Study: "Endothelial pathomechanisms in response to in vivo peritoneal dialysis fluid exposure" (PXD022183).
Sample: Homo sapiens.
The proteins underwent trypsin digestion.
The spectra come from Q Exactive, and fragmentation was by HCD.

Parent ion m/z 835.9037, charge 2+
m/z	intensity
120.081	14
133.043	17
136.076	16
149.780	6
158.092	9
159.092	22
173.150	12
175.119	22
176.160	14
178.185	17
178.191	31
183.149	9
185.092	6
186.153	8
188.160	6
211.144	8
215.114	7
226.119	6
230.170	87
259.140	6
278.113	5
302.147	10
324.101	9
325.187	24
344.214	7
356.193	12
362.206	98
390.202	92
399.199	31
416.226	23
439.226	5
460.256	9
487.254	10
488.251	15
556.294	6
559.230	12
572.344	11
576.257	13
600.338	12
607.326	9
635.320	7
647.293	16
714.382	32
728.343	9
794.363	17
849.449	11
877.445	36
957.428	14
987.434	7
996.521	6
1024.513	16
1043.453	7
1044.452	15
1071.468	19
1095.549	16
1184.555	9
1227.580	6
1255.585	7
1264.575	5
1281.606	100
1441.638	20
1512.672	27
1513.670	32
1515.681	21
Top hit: [+229.1629]-C[+57.0215]PLNYFAC[+57.0215]PSGR
Assignment confidence: 99%
PTMs: a TMT 6/10/11-plex tag on the N-terminus, carbamidomethylation on C1 and carbamidomethylation on C8 | Theoretical neutral mass: 1669.7908 Da | Cleavages seen: 9 of 11 | Organism: Homo sapiens | Stretches of unproven order: P9-G11
Peak annotations:
120.081	14	imm F
133.043	17	imm C(cam)
136.076	16	imm Y
149.780	6	?
158.092	9	y1-17
159.092	22	?
173.150	12	?
175.119	22	y1
176.160	14	?
178.185	17	?
178.191	31	?
183.149	9	internal PL-28
185.092	6	internal PS
186.153	8	?
188.160	6	?
211.144	8	internal PL
215.114	7	y2-17
226.119	6	?
230.170	87	intact tag
259.140	6	?
278.113	5	internal NY
302.147	10	y3-17
324.101	9	?
325.187	24	internal PLN
344.214	7	?
356.193	12	?
362.206	98	a1
390.202	92	b1
399.199	31	y4-17
416.226	23	y4
439.226	5	?
460.256	9	?
487.254	10	b2
488.251	15	internal PLNY
556.294	6	?
559.230	12	y5-17
572.344	11	a3
576.257	13	y5
600.338	12	b3
607.326	9	?
635.320	7	internal PLNYF
647.293	16	y6
714.382	32	b4
728.343	9	?
794.363	17	y7
849.449	11	a5
877.445	36	b5
957.428	14	y8
987.434	7	?
996.521	6	a6
1024.513	16	b6
1043.453	7	?
1044.452	15	?
1071.468	19	y9
1095.549	16	b7
1184.555	9	y10
1227.580	6	a8
1255.585	7	b8
1264.575	5	y11-17
1281.606	100	y11
1441.638	20	?
1512.672	27	?
1513.670	32	?
1515.681	21	?